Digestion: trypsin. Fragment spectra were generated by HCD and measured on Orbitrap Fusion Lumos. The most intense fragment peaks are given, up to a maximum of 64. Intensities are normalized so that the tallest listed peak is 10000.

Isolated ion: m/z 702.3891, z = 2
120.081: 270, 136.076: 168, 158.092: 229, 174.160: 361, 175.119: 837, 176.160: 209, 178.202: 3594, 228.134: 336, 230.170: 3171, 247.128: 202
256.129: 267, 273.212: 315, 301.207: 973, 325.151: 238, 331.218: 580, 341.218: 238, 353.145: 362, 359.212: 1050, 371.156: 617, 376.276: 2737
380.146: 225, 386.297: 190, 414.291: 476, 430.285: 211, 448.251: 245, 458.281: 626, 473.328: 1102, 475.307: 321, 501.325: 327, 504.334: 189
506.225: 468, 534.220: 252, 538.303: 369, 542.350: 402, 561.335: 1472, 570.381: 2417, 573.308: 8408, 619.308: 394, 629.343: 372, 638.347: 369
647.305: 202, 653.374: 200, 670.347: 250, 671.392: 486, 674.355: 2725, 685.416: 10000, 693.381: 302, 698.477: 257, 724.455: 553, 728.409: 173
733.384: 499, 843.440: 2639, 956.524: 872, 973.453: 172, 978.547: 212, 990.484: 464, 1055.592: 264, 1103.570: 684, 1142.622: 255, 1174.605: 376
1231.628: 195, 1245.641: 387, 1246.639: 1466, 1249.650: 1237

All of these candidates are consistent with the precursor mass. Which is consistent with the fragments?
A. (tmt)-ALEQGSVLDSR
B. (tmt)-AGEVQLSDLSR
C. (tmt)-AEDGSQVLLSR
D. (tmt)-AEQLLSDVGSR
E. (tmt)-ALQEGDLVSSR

Which one? E, (tmt)-ALQEGDLVSSR.

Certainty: 99%
Peak identities: 158.092 y(1)-NH3; 175.119 y(1); 230.170 whole tag; 273.212 a(1); 301.207 b(1); 386.297 a(2); 414.291 b(2); 448.251 y(4); 542.350 b(3); 561.335 y(5); 671.392 b(4); 693.381 precursor-H2O^2; 728.409 b(5); 733.384 y(7); 843.440 b(6); 956.524 b(7); 973.453 y(9)-NH3; 990.484 y(9); 1055.592 b(8); 1103.570 y(10); 1142.622 b(9)